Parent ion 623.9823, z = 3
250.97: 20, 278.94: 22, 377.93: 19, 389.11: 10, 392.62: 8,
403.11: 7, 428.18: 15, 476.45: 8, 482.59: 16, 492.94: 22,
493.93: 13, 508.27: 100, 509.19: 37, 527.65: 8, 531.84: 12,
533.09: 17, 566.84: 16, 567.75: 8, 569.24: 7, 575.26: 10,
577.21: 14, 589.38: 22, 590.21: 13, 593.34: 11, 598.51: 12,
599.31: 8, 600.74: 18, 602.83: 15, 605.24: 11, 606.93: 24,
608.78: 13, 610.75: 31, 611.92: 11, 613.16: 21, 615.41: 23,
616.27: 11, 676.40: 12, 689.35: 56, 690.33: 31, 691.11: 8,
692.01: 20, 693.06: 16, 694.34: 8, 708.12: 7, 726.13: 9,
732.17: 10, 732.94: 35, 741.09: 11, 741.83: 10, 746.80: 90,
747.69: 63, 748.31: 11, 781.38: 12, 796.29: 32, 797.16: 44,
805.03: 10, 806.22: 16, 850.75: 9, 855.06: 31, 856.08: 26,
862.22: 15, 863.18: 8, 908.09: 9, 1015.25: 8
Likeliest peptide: DYVDPPPAPLLDMGELK
Probability: 99%
Modifications: none | Mass error: +1.1 ppm | Explained intensity: 42% | Bonds covered: 10 of 16 | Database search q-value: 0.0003 | Observed mass: 1868.925 Da | Stretches of unproven order: D1-Y2, P5-A8, M13-G14, E15-L16
Matched peaks:
a2 250.97
b2 278.94
b3 377.93
y3 389.11
y7^2 403.11
b8^2 428.18
b9^2 476.45
b4 492.94
y9^2 508.27
b10^2 533.09
y5 577.21
y13^2 689.35
y6 692.01
b14-H2O^2 732.17
b14^2 741.09
y14^2 746.80
y15^2 796.29
b8 855.06
b16^2 862.22
y9 1015.25

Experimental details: Digestion of the proteins employed trypsin. Ions fragmented via CID. Fragment masses are of low resolution, good to about 0.5 m/z.